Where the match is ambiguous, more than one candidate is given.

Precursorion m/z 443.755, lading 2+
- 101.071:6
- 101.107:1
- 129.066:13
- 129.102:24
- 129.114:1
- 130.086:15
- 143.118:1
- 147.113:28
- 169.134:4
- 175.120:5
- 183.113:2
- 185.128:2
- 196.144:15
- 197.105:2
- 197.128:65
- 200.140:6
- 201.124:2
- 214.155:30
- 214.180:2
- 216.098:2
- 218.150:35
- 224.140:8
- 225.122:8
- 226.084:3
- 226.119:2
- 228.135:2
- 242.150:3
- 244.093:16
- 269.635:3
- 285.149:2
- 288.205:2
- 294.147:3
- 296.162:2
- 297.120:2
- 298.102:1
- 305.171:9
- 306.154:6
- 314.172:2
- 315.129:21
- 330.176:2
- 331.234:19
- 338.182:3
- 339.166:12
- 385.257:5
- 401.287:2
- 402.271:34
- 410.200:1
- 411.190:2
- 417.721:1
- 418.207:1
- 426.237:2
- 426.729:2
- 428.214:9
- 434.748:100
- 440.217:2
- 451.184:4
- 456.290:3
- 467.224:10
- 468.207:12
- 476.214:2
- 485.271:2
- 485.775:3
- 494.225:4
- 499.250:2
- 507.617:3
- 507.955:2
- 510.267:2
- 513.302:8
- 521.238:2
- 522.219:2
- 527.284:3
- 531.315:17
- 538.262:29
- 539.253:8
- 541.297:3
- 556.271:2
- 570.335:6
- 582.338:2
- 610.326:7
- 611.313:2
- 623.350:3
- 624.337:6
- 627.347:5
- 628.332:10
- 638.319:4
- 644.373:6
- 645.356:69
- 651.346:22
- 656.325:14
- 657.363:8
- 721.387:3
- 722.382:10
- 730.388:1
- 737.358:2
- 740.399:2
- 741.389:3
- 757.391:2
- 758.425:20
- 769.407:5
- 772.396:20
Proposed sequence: QINEALAK
Probability correct: 99%
Chemical formula: C38H67N11O13; Theoretical neutral mass: 885.4920 Da; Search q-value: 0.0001; Source protein: GGGtGRT protein (Amuc_1903, B2UNK1); Taxon: Akkermansia muciniphila; Observed mass: 885.495 Da
Ions assigned:
ion	m/z
a1	101.071
K immonium	101.107
y1-H2O	129.102
y1-NH3	130.086
y1	147.113
internal AL	185.128
y2-H2O	200.140
y2-NH3	201.124
a2	214.155
internal NE-CO	216.098
y2	218.150
b2-H2O	224.140
b2-NH3	225.122
internal NE-H2O	226.084
internal IN	228.135
b2	242.150
internal NE	244.093
internal EAL-H2O	296.162
internal NEA-H2O	297.120
internal EAL	314.172
internal NEA	315.129
y3	331.234
b3-H2O	338.182
b3-NH3	339.166
y4	402.271
internal INEA	428.214
p-H2O^2	434.748
b4-H2O	467.224
b4-NH3	468.207
y5-H2O	513.302
y5	531.315
b5-H2O	538.262
b5	556.271
y6-H2O	627.347
y6-NH3	628.332
y6	645.356
b6-H2O	651.346
b7-H2O	722.382
b7	740.399

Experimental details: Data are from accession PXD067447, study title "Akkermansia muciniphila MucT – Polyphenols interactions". The sample derives from Akkermansia muciniphila ATCC BAA-835. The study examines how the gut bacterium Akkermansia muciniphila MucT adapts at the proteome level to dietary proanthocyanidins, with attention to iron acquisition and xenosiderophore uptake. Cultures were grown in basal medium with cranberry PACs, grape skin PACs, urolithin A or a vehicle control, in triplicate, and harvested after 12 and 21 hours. Conditions of this sample: strain: MucT (ATCC BAA-835); material: cells; medium: basal medium; treatment: vehicle control; time: 21 h. Proteins were subjected to digestion with trypsin. Instrument = Orbitrap Exploris 480; fragmentation = HCD.